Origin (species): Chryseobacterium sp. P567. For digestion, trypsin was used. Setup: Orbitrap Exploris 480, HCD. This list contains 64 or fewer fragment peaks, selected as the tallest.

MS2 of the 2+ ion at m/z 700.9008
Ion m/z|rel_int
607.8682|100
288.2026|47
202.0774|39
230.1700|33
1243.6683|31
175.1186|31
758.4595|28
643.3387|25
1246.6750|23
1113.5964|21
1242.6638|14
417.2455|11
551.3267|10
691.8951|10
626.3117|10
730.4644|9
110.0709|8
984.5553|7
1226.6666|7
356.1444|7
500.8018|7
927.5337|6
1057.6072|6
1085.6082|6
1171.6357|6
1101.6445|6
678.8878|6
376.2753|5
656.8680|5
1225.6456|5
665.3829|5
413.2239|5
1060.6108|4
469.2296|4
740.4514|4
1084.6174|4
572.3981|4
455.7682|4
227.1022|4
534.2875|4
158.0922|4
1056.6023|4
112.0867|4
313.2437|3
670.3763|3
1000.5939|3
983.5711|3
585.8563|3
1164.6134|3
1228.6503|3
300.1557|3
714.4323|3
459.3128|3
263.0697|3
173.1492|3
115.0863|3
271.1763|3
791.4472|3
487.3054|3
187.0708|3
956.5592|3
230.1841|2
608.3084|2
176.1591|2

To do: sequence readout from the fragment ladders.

At charge 2+, a precursor m/z of 700.9008 gives a neutral mass of 1399.787 Da.

y series from the C-terminal end, starting value H2O + H+ (19.018):
y1 175.1186: +156.1008 = R
y2 288.2026: +113.0840 = L/I
y3 417.2455: +129.0429 = E
y5 643.3387: +226.0932 = a mass that would fit E + P
y6 1000.5939: +357.2552 = K(+229.16)
y7 1101.6445: +101.0506 = T
Subtracting the last y ion from MH+: 299.15 = a mass that would fit L/I + W

b fragments, read from the N-terminus, starting with one proton (1.007):
b ion 187.0708: +186.0635 = a mass that would fit W, or A + D, or E + G
b ion 300.1557: +113.0849 = L/I
b ion 758.4595: +458.3038 = a mass that would fit K(+229.16) + T
b ion 984.5553: +226.0958 = a mass that would fit E + P
b ion 1113.5964: +129.0411 = E
Gap between the last b ion and the whole peptide (MH+, less water): 269.19 = a mass that would fit L/I + R

That gives {186.0635}LTK[TMT6plex]{226.0958}ELR; these steps do not settle the rest. Mass does not tell L from I, so L stands for either.

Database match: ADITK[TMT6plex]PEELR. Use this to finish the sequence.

AD accounts for the 186.0635 gap (calc. 186.064).
PE accounts for the 226.0958 gap (calc. 226.095).
Its calculated mass is 1399.787 Da, and the precursor gives 1399.787.

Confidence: very high
Fragment ions:
* 175.1186 = y1
* 288.2026 = y2
* 417.2455 = y3
* 643.3387 = y5
* 1000.5939 = y6
* 500.8018 = y6++
* 1101.6445 = y7
* 551.3267 = y7++
* 607.8682 = y8++
* 665.3829 = y9++
* 187.0708 = b2
* 300.1557 = b3
* 758.4595 = b5
* 984.5553 = b7
* 1113.5964 = b8
* 158.0922 = y1-NH3
* 271.1763 = y2-NH3
* 626.3117 = y5-NH3
* 983.5711 = y6-NH3
* 1084.6174 = y7-NH3
* 656.8680 = y9-NH3++
* 740.4514 = b5-H2O
* 730.4644 = a5
* 956.5592 = a7
* 1085.6082 = a8
* 691.8951 = precursor-H2O++
* 227.1022 = int. PE
* 356.1444 = int. PEE
* 459.3128 = int. TK[TMT6plex]
* 469.2296 = int. PEEL
* 572.3981 = int. ITK[TMT6plex]
* 112.0867 = imm. R-NH3
* 230.1700 = whole tag